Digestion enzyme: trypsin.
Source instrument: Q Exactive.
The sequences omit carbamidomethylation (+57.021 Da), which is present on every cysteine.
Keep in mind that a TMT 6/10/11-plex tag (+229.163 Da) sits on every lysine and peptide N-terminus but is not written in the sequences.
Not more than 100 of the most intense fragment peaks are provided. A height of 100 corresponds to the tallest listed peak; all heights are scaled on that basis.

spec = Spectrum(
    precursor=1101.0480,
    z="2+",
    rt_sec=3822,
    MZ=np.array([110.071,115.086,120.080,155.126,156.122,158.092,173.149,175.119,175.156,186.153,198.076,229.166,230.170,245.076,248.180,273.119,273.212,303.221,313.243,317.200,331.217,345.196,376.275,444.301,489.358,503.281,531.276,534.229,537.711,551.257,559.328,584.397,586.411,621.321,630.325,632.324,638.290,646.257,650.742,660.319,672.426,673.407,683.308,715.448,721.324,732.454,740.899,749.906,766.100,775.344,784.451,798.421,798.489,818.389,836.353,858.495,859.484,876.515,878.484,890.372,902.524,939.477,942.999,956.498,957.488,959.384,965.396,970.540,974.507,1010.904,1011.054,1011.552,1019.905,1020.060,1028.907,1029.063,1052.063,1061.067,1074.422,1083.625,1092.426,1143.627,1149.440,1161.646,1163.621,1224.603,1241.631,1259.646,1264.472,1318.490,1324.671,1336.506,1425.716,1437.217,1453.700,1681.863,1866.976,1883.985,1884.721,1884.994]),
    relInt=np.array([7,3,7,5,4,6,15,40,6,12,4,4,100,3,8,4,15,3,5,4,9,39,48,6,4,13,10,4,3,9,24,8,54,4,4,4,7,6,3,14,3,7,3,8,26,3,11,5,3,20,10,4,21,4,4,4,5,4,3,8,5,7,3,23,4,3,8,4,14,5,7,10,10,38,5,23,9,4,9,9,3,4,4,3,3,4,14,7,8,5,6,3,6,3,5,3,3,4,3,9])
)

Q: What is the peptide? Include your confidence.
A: TLDRS(+79.97)GDLGDM(+15.99)EPLK
Confidence: very strong, 99%

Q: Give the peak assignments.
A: 230.17 is intact tag, 586.41 is y3, 376.28 is y1, 559.33 is b3, 956.50 is b7-H3PO4, 798.49 is y5-CH4SO, 1241.63 is b10-H3PO4, 784.45 is b5-H3PO4, 1083.63 is y8-CH4SO, 331.22 is b1, 1052.06 is prec-H3PO4^2+, 715.45 is y4, 444.30 is b2, 621.32 is b10-H3PO4^2+, 970.54 is y7-CH4SO, 489.36 is y2, 303.22 is a1

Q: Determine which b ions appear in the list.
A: b1, b2 and b3.

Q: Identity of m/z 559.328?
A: The signal at m/z 559.328 corresponds to b3, namely the first 3 residues (TLD), charge 1+.

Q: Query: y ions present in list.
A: y1, y2, y3 and y4.

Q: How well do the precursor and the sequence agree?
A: The error is -1.7 ppm relative to the theoretical m/z of 1101.0499.